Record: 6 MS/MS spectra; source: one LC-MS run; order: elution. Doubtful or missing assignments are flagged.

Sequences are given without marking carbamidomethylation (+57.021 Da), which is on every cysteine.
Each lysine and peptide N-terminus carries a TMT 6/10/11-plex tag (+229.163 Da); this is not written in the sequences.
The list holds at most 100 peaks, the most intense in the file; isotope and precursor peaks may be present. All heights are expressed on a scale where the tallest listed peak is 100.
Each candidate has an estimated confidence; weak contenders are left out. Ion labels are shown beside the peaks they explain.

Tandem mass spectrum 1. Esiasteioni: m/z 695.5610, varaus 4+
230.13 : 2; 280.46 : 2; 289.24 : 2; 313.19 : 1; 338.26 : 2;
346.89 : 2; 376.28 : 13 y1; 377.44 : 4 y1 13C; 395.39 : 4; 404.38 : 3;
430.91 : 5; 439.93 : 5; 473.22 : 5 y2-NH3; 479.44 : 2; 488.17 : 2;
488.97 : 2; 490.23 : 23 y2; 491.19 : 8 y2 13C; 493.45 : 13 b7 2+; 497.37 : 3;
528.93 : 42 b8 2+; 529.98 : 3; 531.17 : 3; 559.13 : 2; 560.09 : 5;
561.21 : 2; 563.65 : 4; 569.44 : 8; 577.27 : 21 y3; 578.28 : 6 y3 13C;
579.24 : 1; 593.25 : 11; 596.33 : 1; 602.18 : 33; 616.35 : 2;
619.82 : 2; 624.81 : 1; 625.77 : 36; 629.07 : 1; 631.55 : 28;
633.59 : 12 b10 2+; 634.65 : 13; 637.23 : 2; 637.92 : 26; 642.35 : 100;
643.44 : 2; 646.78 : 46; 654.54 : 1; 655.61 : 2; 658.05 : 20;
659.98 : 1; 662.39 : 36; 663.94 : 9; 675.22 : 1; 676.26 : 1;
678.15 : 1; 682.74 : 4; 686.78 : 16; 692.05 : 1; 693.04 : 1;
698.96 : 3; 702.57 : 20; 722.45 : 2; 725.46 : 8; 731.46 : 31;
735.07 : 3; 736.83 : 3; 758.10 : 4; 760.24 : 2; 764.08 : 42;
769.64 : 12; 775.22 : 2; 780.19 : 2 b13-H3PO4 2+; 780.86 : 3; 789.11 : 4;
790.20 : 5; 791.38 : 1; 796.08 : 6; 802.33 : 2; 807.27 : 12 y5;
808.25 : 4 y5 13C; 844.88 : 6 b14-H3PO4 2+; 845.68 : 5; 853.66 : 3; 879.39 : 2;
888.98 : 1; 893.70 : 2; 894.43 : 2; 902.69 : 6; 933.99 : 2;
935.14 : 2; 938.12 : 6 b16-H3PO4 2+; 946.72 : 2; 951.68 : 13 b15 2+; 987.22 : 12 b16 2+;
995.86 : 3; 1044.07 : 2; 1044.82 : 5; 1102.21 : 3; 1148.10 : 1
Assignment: TARPNSEAPLS[Phospho]GS[Phospho]EDADDSNK
How sure: 0.95
Not ruled out: none
Error: -0.1 ppm; Protein: Eukaryotic translation initiation factor 5B (Eif5b, Q05D44); Protein positions: 127-147

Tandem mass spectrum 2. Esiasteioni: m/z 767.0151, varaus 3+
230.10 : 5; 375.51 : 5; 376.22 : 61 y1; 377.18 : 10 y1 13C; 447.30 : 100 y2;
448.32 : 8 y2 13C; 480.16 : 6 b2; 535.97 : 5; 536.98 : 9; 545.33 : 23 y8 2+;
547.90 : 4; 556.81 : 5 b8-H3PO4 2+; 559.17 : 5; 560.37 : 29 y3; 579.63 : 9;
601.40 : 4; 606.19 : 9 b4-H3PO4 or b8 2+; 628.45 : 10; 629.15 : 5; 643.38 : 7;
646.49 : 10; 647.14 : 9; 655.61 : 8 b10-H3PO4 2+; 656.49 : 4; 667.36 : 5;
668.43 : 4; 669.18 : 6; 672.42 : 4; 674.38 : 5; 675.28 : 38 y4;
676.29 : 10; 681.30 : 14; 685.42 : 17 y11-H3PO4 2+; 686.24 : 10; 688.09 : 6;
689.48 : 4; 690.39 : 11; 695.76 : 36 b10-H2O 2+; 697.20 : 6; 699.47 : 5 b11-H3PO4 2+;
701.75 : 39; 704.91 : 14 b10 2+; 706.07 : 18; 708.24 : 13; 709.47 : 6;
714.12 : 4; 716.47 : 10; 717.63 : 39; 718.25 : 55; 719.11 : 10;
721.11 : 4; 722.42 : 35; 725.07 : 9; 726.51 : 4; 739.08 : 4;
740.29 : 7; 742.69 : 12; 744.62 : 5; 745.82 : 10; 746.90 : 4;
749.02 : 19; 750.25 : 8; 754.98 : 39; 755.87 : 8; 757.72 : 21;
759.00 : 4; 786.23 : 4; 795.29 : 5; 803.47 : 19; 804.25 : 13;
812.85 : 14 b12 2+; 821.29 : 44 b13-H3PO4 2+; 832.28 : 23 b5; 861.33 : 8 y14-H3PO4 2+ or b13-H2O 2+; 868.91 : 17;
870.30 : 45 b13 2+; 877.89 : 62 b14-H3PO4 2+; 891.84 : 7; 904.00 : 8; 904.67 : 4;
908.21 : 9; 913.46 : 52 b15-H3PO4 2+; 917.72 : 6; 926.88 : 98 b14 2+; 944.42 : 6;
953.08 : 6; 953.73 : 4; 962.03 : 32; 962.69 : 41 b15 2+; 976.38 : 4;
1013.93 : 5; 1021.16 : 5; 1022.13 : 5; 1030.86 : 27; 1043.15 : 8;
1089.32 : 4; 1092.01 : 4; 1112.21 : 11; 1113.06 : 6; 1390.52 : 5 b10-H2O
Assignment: SYGS[Phospho]QPNS[Phospho]PTSEDLAK
How sure: 0.98
Not ruled out: none
Error: +0.5 ppm; Protein: Cingulin-like protein 1 (Cgnl1, Q6AW69); Protein positions: 196-211

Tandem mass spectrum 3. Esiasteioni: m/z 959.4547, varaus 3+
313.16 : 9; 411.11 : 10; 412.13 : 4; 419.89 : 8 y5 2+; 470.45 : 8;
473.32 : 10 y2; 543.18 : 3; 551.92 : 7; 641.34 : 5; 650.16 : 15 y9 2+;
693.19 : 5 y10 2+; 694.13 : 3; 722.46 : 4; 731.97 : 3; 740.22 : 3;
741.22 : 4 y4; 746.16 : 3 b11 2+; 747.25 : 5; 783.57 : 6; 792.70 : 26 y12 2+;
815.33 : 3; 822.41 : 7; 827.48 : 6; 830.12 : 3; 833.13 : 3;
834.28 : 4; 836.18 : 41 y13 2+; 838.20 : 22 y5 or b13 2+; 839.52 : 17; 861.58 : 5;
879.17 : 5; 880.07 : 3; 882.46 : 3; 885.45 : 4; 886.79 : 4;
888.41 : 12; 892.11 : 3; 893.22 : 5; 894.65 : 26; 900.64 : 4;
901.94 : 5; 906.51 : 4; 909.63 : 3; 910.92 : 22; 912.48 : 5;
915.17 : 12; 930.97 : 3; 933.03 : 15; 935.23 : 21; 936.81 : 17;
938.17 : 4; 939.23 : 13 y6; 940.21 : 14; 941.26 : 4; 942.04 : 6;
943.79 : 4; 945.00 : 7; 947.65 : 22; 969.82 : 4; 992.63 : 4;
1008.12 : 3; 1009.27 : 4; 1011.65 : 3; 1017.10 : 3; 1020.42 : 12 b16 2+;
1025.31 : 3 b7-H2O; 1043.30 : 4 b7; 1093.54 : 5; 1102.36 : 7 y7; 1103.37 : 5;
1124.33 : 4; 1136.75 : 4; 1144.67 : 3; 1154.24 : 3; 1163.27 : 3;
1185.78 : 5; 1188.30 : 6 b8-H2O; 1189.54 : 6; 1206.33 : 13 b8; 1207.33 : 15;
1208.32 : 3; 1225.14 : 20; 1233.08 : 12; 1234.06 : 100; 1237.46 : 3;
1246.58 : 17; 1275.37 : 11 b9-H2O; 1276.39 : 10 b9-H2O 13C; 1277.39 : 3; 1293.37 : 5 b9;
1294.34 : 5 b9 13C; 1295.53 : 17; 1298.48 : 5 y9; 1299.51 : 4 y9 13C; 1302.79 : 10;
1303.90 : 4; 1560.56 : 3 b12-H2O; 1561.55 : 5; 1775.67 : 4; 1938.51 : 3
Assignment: Y[Phospho]SPTSPTYSPTSPVYTPTS[Phospho]PK
How sure: 0.55
Not ruled out: YS[Phospho]PTSPTYSPTSPVYTPTS[Phospho]PK, probability 0.20; YSPTS[Phospho]PTYSPTSPVYTPTS[Phospho]PK, probability 0.10
Same sequence; the site is what is uncertain.
Protein: DNA-directed RNA polymerase II subunit RPB1 (Polr2a, P08775); Protein positions: 1888-1908

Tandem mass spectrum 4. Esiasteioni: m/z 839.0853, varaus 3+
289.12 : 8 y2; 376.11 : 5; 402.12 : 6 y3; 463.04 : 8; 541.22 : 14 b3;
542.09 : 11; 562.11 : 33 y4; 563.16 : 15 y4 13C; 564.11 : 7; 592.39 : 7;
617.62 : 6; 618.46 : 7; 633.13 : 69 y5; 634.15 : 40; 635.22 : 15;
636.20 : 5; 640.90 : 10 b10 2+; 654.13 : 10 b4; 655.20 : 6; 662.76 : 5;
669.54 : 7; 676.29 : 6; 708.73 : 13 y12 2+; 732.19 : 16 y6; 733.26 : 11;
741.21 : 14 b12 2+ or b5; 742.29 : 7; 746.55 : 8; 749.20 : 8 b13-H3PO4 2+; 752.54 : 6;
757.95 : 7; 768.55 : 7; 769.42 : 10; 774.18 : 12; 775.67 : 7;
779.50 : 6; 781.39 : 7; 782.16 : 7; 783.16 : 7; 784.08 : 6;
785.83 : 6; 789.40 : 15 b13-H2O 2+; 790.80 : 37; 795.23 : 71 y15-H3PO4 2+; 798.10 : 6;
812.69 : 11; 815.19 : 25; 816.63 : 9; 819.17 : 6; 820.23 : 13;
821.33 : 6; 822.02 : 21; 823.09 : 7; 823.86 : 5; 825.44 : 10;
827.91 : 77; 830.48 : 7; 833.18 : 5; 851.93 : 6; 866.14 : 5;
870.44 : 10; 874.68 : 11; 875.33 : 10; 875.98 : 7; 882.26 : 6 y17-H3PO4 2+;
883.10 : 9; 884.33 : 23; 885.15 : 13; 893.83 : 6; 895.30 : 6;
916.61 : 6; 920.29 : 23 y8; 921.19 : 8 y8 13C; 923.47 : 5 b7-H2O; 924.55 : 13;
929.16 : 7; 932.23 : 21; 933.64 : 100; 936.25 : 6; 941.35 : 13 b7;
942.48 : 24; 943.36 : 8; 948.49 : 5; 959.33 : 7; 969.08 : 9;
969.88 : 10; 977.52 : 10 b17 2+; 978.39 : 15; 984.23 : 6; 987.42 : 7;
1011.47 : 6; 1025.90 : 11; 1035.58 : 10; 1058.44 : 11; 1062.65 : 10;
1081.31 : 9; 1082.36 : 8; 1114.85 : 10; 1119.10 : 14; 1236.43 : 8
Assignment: TPLLSSLSAT[Phospho]SNNSTVACINR
How sure: 0.40
Not ruled out: TPLLSSLSATS[Phospho]NNSTVACINR, probability 0.30; TPLLSSLS[Phospho]ATSNNSTVACINR, probability 0.15
Same sequence; the site is what is uncertain.
Protein: Epidermal growth factor receptor (Egfr, Q01279); Protein positions: 1034-1054

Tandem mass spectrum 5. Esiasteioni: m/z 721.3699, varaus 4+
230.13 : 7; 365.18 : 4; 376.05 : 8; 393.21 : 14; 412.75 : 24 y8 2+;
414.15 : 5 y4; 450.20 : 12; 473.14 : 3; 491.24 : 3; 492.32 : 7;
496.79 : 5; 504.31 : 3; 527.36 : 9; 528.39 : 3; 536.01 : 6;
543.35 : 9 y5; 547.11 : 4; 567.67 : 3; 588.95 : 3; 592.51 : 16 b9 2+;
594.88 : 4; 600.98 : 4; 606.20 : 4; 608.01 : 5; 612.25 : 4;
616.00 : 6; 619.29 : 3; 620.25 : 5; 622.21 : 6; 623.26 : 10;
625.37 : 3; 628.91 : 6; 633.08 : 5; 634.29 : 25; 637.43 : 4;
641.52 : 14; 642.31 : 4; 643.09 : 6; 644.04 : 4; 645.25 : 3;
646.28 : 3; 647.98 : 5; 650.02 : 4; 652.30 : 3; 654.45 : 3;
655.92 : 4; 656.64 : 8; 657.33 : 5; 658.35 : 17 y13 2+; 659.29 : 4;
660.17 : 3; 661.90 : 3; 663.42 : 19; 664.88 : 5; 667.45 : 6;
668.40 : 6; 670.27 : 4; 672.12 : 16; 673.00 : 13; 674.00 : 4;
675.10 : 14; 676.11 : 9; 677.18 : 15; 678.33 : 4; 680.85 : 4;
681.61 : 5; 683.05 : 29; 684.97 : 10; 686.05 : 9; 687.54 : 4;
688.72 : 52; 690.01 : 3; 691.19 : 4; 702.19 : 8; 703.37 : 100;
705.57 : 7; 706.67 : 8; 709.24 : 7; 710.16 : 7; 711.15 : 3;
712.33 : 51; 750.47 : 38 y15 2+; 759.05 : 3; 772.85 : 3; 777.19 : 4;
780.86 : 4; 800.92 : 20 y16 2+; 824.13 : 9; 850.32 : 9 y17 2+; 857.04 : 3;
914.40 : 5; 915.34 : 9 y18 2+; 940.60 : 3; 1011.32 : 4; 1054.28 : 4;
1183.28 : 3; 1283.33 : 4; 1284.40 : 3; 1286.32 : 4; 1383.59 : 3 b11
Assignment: LFGTS[Phospho]PAAEVTPSPPEPAPALEAPAR
How sure: 0.95
Not ruled out: none
Error: +1.4 ppm; Protein: Rab-like protein 6 (Rabl6, Q5U3K5); Protein positions: 373-398

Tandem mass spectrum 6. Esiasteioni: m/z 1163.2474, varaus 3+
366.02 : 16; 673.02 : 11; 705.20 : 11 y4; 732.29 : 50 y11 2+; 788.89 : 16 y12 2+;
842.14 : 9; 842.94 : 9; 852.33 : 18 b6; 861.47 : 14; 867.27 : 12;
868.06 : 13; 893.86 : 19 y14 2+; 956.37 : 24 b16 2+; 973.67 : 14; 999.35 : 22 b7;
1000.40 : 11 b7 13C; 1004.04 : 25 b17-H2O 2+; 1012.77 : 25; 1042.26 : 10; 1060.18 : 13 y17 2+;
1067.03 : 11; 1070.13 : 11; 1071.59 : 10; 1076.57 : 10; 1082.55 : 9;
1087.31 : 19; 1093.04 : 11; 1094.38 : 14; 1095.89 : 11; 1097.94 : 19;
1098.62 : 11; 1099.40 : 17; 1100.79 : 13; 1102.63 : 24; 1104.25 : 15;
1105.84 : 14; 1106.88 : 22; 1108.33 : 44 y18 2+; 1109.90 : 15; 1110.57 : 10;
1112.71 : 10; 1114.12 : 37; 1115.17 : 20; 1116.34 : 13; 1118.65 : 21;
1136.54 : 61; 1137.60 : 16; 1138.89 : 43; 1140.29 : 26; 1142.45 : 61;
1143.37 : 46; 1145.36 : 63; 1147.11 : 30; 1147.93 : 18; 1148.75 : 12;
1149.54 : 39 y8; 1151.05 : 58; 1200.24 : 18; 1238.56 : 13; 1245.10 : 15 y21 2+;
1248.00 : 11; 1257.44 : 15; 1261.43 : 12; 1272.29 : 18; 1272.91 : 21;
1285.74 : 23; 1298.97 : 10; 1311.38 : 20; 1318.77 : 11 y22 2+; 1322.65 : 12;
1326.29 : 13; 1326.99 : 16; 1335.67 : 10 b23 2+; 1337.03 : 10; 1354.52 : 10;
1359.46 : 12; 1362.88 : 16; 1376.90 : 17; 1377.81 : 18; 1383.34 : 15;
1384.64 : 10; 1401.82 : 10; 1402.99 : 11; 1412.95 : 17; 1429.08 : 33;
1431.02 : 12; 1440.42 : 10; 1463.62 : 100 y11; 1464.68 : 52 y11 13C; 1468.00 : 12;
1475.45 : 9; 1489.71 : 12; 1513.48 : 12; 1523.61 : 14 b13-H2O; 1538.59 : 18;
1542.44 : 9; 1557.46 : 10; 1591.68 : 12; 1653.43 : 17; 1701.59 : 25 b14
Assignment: SST[Phospho]PAVFASDPATCPIIPGCETTIEISK
How sure: 0.55
Not ruled out: SS[Phospho]TPAVFASDPATCPIIPGCETTIEISK, probability 0.30
Same sequence; the site is what is uncertain.
Protein: Multiple PDZ domain protein (Mpdz, Q8VBX6); Protein positions: 1592-1619

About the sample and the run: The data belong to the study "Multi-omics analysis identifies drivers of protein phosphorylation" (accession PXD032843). The sample originates from Mus musculus. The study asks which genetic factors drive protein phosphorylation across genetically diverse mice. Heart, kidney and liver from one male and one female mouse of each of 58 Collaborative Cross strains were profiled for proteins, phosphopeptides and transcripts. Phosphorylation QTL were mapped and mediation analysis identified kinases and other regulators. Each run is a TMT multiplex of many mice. Recorded for this sample: strain: Collaborative Cross strains (mixed in multiplex); material: liver; treatment: fasted 6 hours; extract: Fe-NTA phosphopeptide enrichment; multiplexed samples: male and female mice of 58 Collaborative Cross strains plus pooled reference. The sample was digested using trypsin. The peptide ions were fragmented by CID. Expect fragment mass errors of up to 0.5 m/z.